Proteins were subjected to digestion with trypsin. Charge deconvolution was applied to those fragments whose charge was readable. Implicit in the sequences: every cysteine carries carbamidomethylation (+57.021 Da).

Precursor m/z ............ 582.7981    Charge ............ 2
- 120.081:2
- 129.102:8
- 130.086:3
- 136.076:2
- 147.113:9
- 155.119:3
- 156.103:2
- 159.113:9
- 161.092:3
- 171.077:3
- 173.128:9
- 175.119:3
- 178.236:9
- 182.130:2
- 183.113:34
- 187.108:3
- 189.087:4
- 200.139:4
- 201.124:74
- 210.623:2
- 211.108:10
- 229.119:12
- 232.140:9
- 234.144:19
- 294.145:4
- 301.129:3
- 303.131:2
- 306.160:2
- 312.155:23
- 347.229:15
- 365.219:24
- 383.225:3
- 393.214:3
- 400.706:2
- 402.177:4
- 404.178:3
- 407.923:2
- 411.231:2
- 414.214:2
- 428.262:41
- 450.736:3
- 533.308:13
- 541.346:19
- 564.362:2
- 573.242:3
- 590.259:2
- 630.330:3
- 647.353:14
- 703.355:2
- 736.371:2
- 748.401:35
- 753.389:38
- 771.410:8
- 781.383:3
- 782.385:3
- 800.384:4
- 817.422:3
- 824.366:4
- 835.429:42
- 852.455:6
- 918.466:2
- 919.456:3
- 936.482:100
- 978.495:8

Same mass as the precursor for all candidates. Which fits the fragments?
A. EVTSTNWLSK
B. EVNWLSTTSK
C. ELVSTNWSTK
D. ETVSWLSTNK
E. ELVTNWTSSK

Answer: A
Matching b and y ions: 9 for A, 4 for B, 2 for C, 3 for D and 2 for E.

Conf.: confident, 99%
Peak assignments: 129.102 -> y1-H2O; 130.086 -> y1-NH3; 147.113 -> y1; 161.092 -> internal TS-CO; 171.077 -> internal TS-H2O; 189.087 -> internal TS; 201.124 -> a2; 211.108 -> b2-H2O; 229.119 -> b2; 234.144 -> y2; 301.129 -> internal NW; 303.131 -> internal STN; 312.155 -> b3-H2O; 347.229 -> y3; 402.177 -> internal TNW; 404.178 -> internal TSTN; 414.214 -> internal NWL; 533.308 -> y4; 630.330 -> y5-NH3; 647.353 -> y5; 748.401 -> y6; 817.422 -> y7-H2O; 835.429 -> y7; 918.466 -> y8-H2O; 919.456 -> y8-NH3; 936.482 -> y8